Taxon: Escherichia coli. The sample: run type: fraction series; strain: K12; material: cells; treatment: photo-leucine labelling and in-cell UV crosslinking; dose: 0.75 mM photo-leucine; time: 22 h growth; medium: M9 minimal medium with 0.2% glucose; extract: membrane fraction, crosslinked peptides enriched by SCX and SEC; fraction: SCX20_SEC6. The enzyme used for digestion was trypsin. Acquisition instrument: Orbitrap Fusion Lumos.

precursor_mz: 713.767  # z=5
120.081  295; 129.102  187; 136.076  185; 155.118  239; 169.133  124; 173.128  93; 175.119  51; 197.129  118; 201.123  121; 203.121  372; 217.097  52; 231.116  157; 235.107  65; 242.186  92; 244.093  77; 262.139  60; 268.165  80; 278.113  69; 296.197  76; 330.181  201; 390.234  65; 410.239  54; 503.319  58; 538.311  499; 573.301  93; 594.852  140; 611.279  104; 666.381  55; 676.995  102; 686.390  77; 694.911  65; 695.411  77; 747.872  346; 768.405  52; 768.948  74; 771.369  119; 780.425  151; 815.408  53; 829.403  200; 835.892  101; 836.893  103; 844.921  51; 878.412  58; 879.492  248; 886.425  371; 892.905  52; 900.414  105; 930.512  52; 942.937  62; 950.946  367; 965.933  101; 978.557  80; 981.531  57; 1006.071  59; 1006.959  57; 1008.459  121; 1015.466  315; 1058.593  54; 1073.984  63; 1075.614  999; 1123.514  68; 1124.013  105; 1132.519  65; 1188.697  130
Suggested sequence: VMVTSHLGRPTEGEYNEEFSLLPVVNYLKDK
Chance of being right: 99%
Monoisotopic mass: 3563.7970 Da | Bonds covered: 20 of 30 | Source protein: Phosphoglycerate kinase (pgk, Q8XD03) | Taxon: Escherichia coli | Measured neutral mass: 3563.799 Da
Fragment annotation:
120.081  295 [immonium F]; 129.102  187 [y1-H2O]; 136.076  185 [immonium Y]; 155.118  239 [unassigned]; 169.133  124 [internal-PV-CO]; 173.128  93 [internal-VT-CO]; 175.119  51 [unassigned]; 197.129  118 [internal-PV]; 201.123  121 [internal-VT]; 203.121  372 [a2]; 217.097  52 [internal-FS-H2O]; 231.116  157 [b2]; 235.107  65 [internal-FS]; 242.186  92 [internal-LK]; 244.093  77 [internal-NE]; 262.139  60 [y2]; 268.165  80 [unassigned]; 278.113  69 [internal-YN]; 296.197  76 [internal-PVV]; 330.181  201 [b3]; 390.234  65 [y3]; 410.239  54 [internal-PVVN]; 503.319  58 [y4]; 538.311  499 [y9²⁺]; 573.301  93 [internal-PVVNY]; 594.852  140 [y10²⁺]; 611.279  104 [unassigned]; 666.381  55 [y5]; 676.995  102 [unassigned]; 686.390  77 [internal-PVVNYL]; 694.911  65 [y12²⁺]; 695.411  77 [y12²⁺ isotope]; 747.872  346 [b14²⁺]; 768.405  52 [b7]; 768.948  74 [unassigned]; 771.369  119 [unassigned]; 780.425  151 [y6]; 815.408  53 [unassigned]; 829.403  200 [b15²⁺]; 835.892  101 [unassigned]; 836.893  103 [unassigned]; 844.921  51 [unassigned]; 878.412  58 [unassigned]; 879.492  248 [y7]; 886.425  371 [b16²⁺]; 892.905  52 [unassigned]; 900.414  105 [unassigned]; 930.512  52 [unassigned]; 942.937  62 [unassigned]; 950.946  367 [b17²⁺]; 965.933  101 [unassigned]; 978.557  80 [y8]; 981.531  57 [b9]; 1006.071  59 [unassigned]; 1006.959  57 [b18-NH3²⁺]; 1008.459  121 [unassigned]; 1015.466  315 [b18²⁺]; 1058.593  54 [y9-NH3]; 1073.984  63 [unassigned]; 1075.614  999 [y9]; 1123.514  68 [b20-H2O²⁺]; 1124.013  105 [b20-NH3²⁺]; 1132.519  65 [b20²⁺]; 1188.697  130 [y10]